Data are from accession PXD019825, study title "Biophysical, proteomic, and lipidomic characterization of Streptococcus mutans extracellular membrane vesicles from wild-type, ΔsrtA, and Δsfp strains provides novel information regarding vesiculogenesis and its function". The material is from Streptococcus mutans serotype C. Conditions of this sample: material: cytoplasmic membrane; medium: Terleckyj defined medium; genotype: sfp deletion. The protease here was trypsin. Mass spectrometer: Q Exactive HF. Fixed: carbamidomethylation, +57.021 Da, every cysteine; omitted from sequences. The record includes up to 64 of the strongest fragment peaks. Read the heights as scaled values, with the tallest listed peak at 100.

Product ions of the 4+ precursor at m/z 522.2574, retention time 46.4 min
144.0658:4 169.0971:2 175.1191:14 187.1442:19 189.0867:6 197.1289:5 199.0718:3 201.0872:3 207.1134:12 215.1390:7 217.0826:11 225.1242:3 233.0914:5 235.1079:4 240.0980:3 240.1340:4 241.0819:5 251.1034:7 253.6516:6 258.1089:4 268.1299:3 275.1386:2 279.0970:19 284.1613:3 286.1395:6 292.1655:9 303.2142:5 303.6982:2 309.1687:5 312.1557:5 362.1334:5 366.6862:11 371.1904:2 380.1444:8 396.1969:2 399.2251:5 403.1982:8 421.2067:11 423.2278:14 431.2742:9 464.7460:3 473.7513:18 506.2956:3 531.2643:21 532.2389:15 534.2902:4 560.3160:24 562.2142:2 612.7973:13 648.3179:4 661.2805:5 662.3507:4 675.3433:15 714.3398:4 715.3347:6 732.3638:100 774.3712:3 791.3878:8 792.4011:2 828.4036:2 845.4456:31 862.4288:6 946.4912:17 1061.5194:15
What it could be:
- YKEIQEAYDTLGDEQKR, very strong
Chemical formula: C90H140N24O33
Error: -0.5 ppm
Share of listed intensity explained: 86%
Taxon: Streptococcus mutans
Precursor neutral mass: 2085.000 Da
What each peak is:
175.1191 y1
187.1442 internal TL-CO
189.0867 internal DT-CO
197.1289 internal TL-H2O
199.0718 internal DT-H2O
201.0872 internal EA
207.1134 internal AY-CO
215.1390 internal TL
217.0826 internal DT
235.1079 internal AY
240.0980 internal QE-H2O
251.1034 internal YD-CO
258.1089 internal QE
275.1386 b2-NH3
279.0970 internal YD
286.1395 internal LGD
292.1655 b2
303.2142 y2
362.1334 internal YDT-H2O
366.6862 y6 2+
371.1904 internal EIQ
380.1444 internal YDT
396.1969 b6 2+
403.1982 b3-H2O
421.2067 b3
423.2278 y7 2+
431.2742 y3
464.7460 y8-H2O 2+
473.7513 y8 2+
506.2956 a4
531.2643 y9 2+
534.2902 b4
560.3160 y4
612.7973 y10 2+
648.3179 y11 2+
662.3507 b5
675.3433 y5
715.3347 y6-NH3
732.3638 y6
774.3712 b6-NH3
791.3878 b6
845.4456 y7
862.4288 b7
946.4912 y8
1061.5194 y9